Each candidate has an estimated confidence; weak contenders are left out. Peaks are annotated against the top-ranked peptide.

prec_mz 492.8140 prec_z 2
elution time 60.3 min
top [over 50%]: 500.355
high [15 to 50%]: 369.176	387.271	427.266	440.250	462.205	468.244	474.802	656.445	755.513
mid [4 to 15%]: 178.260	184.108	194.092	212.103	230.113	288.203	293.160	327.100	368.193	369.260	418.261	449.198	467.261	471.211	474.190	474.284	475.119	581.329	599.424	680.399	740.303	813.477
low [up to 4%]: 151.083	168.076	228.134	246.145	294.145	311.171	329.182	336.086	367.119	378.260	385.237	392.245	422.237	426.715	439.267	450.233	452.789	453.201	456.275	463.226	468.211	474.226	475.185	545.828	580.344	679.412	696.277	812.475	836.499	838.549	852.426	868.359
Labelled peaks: 288.203 y2 +RL | 387.271 y3 +V | 500.355 y4 +I | 599.424 y5 +V | 656.445 y6 +G | 755.513 y7 +V | 378.260 y7^2 | 230.113 b2 +QT | 329.182 b3 +V | 427.266 b8^2 | 369.260 y3-H2O | 838.549 y8-H2O | 212.103 b2-H2O | 311.171 b3-H2O | 368.193 b4-H2O | 369.176 b4-NH3 | 467.261 b5-H2O | 468.244 b5-NH3 | 580.344 b6-H2O | 581.329 b6-NH3 | 679.412 b7-H2O | 680.399 b7-NH3 | 836.499 b8-NH3 | 418.261 b8-H2O^2
Interpretation: QTVGVIVRL
Conf.: 0.99
Modifications: none
Molecular formula: C44H81N13O12
Precursor mass error: +0.7 ppm
Matched intensity: 65%
Protein: Transcription elongation factor SPT5 (SUPT5H, O00267)
Species: Homo sapiens
Measured neutral mass: 983.613 Da
Order not fixed by the main ion series: Q1-T2

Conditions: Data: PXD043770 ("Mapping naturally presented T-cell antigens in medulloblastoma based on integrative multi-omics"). Origin (species): Homo sapiens. The peptides were measured without protease digestion. The instrument was Orbitrap Fusion Lumos, and the fragmentation method was CID.